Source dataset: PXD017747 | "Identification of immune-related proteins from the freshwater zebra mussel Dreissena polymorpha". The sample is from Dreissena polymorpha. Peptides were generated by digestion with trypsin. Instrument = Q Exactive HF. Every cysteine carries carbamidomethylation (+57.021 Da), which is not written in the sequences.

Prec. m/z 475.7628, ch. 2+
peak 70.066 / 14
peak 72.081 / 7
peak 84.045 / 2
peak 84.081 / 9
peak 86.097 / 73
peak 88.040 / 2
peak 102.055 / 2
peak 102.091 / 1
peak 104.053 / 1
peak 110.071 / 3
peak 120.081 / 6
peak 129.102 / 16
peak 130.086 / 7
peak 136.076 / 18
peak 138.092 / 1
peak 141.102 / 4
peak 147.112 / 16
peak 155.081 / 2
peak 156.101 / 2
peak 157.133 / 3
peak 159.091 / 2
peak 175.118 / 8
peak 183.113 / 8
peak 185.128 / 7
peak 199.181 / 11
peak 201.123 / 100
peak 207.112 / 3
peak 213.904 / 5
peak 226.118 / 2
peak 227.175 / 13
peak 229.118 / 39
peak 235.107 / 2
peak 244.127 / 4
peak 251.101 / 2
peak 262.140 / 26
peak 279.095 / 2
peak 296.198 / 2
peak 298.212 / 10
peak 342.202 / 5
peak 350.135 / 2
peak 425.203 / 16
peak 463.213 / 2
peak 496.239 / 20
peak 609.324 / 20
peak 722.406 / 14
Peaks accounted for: 201.123 [a2+]; 86.097 [imm. L/I]; 229.118 [b2+]; 262.140 [y2+]; 496.239 [y4+]; 609.324 [y5+]; 136.076 [imm. Y]; 425.203 [y3+]; 147.112 [y1+]; 129.102 [y1-H2O+]; 722.406 [y6+]; 227.175 [internal-LL]; 199.181 [internal-LL-CO]; 298.212 [internal-LLA]; 84.081 [imm. K-NH3]; 130.086 [y1-NH3+]; 185.128 [internal-LA]; 342.202 [b3+]; 244.127 [y2-H2O+]; 207.112 [internal-AY-CO]; 157.133 [internal-LA-CO]; 350.135 [internal-AYD]; 235.107 [internal-AY]; 88.040 [a1+]; 251.101 [internal-YD-CO]; 279.095 [internal-YD]
Best hit: DLLLAYDK
Chance of being right: 0.99
Could also be: none close
PTMs: none; Formula: C44H71N9O14; Theoretical neutral mass: 949.5120 Da; Mass error: -1.1 ppm; Share of listed intensity explained: 86%; From protein: Small ribosomal subunit protein uS9 (DPMN_006283, A0A9D4MRP1); Taxon: Dreissena polymorpha; Order not fixed by the main ion series: D1-L2